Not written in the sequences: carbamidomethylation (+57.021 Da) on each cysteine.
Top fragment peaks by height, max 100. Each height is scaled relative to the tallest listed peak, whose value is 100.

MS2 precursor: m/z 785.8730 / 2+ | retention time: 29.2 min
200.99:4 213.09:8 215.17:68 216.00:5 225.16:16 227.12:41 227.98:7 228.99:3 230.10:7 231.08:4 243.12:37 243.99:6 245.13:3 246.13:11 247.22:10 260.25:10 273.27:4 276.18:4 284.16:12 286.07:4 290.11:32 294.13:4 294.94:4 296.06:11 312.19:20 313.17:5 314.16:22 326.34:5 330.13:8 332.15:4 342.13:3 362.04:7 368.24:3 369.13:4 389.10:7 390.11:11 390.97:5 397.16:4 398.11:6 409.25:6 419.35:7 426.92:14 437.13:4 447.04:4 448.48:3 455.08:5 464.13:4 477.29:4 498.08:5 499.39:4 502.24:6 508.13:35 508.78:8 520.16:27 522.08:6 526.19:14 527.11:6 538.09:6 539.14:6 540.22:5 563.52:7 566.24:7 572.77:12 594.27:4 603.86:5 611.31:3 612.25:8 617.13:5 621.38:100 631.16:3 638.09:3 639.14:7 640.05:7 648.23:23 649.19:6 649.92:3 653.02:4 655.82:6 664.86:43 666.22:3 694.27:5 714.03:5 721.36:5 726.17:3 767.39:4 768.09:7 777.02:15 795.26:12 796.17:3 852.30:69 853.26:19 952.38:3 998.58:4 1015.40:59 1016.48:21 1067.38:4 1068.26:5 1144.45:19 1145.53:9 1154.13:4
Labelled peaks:
- 215.17: a2
- 225.16: b2-18
- 243.12: b2
- 290.11: y2
- 312.19: b3-18
- 330.13: b3
- 426.92: y7^2
- 502.24: y4-18
- 508.13: y8^2
- 520.16: y4
- 526.19: b9^2
- 538.09: b5-18
- 572.77: y9^2
- 621.38: y10^2
- 648.23: y5
- 649.19: y5 iso1
- 664.86: y11^2
- 777.02: precursor-18^2
- 795.26: y6
- 796.17: y6 iso1
- 852.30: y7
- 853.26: y7 iso1
- 1015.40: y8
- 1016.48: y8 iso1
- 1144.45: y9
- 1145.53: y9 iso1
First choice: ELSPEYGFKTEDR (0.99)
Monoisotopic mass: 1569.7311 Da
Mass error: +0.2 ppm
Intensity explained: 61%
Backbone bonds with an ion: 9 of 12
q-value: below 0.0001
From protein: Arginine-binding extracellular protein ArtP (artP, P54535)

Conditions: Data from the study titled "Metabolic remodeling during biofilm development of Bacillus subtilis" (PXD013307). The sample was taken from Bacillus subtilis subsp. subtilis NCIB 3610 = ATCC 6051 = DSM 10. Conditions of this sample: strain: NCIB 3610; material: pellicle biofilm cells; time: 28 h. Protein digestion was performed with trypsin. Fragmented using HCD. Expect fragment mass errors of up to 0.5 m/z.